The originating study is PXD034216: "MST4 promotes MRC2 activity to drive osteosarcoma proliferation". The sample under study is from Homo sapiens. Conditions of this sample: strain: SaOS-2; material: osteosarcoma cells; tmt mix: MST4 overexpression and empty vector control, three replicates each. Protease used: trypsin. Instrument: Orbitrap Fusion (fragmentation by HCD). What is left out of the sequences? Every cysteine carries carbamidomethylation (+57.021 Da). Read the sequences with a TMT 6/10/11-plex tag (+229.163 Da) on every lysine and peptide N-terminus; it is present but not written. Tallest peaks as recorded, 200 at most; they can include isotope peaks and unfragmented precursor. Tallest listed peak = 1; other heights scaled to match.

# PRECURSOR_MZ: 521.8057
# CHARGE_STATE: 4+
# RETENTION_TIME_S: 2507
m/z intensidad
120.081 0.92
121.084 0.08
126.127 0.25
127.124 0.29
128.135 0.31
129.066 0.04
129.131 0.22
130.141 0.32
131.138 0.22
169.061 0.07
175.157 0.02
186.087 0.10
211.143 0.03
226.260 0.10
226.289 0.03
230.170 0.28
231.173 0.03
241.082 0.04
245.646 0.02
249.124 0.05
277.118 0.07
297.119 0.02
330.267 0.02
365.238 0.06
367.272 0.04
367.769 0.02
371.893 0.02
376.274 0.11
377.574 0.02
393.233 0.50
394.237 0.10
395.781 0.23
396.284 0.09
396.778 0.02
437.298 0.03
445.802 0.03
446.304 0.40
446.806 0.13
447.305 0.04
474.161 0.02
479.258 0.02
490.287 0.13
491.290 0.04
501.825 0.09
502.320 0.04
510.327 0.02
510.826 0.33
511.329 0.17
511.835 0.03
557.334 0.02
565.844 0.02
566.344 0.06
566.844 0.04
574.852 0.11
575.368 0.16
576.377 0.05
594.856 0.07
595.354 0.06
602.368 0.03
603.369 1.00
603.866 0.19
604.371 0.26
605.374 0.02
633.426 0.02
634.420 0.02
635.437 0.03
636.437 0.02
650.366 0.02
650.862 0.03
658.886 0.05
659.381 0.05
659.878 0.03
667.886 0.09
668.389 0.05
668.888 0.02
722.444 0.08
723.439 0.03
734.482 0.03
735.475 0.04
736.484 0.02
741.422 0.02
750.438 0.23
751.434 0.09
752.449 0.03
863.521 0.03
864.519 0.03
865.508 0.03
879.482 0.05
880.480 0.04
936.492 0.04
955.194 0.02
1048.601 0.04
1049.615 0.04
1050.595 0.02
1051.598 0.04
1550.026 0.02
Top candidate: YPLFEGQETGKK
Assignment confidence: confident, 99%
Modified residues: only the fixed ones | Elemental formula: C88[13C]12H157N18[15N]3O26 | Share of listed intensity explained: 85% | Bond coverage: 11 of 11 | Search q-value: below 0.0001 | Source protein: Glycine--tRNA ligase (GARS1, P41250) | Organism: Homo sapiens | Precursor neutral mass: 2083.194 Da
Fragment matches: 603.369 is b3 | 120.081 is F immonium | 393.233 is b1 | 446.304 is y4^2+ | 510.826 is y5^2+ | 130.141 is reporter | 128.135 is reporter | 127.124 is reporter | 230.170 is intact tag | 604.371 is b3 13C | 126.127 is reporter | 750.438 is b4 | 395.781 is y3^2+ | 129.131 is reporter | 131.138 is reporter | 511.329 is y5^2+ 13C | 575.368 is a3 | 446.806 is y4^2+ 13C | 490.287 is b2 | 376.274 is y1 | 574.852 is y6^2+ | 186.087 is int. GQ | 394.237 is b1 13C | 667.886 is y8^2+ | 396.284 is y3^2+ 13C | 501.825 is y5-H2O^2+ | 121.084 is F immonium 13C | 722.444 is a4 | 594.856 is y7-NH3^2+ | 277.118 is int. FE | 566.344 is y6-NH3^2+ | 595.354 is y7-NH3^2+ 13C | 365.238 is a1 | 879.482 is b5 | 576.377 is a3 13C | 668.389 is y8^2+ 13C | 249.124 is int. FE-CO | 659.381 is y8-NH3^2+ | 658.886 is y8-H2O^2+ | 367.272 is y2^2+ | 936.492 is b6 | 491.290 is b2 13C | 566.844 is y6-NH3^2+ 13C | 447.305 is y4^2+ 13C2 | 880.480 is b5 13C | 437.298 is y4-H2O^2+ | 211.143 is int. PL | 231.173 is intact tag 13C | 659.878 is y8-NH3^2+ 13C | 511.835 is y5^2+ 13C2 | 565.844 is y6-H2O^2+ | 605.374 is b3 13C2 | 741.422 is y9^2+ | 668.888 is y8^2+ 13C2